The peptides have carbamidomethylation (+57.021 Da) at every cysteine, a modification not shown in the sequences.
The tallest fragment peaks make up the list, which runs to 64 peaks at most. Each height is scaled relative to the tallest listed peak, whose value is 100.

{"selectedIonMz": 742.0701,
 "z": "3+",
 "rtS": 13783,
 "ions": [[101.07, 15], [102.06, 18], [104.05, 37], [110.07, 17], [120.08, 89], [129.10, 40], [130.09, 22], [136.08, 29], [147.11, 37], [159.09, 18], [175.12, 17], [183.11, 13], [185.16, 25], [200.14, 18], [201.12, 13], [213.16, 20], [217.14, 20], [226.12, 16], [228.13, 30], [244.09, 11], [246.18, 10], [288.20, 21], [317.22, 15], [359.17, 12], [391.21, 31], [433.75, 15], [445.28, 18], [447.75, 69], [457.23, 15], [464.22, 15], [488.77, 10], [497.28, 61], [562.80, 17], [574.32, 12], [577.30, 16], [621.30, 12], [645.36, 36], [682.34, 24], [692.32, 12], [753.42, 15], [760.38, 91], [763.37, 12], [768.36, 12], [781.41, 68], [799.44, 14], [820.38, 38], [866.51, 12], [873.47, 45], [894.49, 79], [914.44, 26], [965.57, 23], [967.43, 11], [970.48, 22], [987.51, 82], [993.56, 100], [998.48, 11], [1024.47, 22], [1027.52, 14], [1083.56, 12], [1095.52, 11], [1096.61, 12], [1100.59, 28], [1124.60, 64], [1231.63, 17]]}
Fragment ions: y(1) at 147.11, y(2) at 246.18, y(3) at 317.22, y(4) at 445.28, y(5) at 574.32, y(6) at 645.36, y(7) at 760.38, y(8) at 873.47, y(9) at 987.51, y(10) at 1100.59, y(11) at 1231.63, b(3) at 457.23, b(5) at 682.34, b(6) at 781.41, b(6) 2+ at 391.21, b(7) at 894.49, b(7) 2+ at 447.75, b(8) at 993.56, b(8) 2+ at 497.28, b(9) at 1124.60, b(9) 2+ at 562.80, y(1)-H2O at 129.10, y(1)-NH3 at 130.09, y(9)-NH3 at 970.48, y(10)-NH3 at 1083.56, b(8)-NH3 2+ at 488.77, a(6) at 753.42, a(8) at 965.57, a(9) at 1096.61, int(VL-CO) at 185.16, int(QV-CO) at 200.14, int(VL) at 213.16, int(PQ) at 226.12, int(QV) at 228.13, int(MLN) at 359.17, Imm-Q at 101.07, Imm-E at 102.06, Imm-M at 104.05, Imm-W at 159.09
Candidate peptides:
* NWRPQVLVMLNLDAEQAVK - 99%
Formula: C99H162N28O28S
Theoretical neutral mass: 2223.1834 Da
Intensity explained: 73%
Bond coverage: 15 of 18
Source protein: Solute carrier family 12 member 7 (SLC12A7, Q9Y666)
Neutral mass: 2223.188 Da

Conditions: The sample was sourced from Homo sapiens. The sample: material: cell line; strain: OVCA433. Digested with trypsin. Fragmentation type: HCD.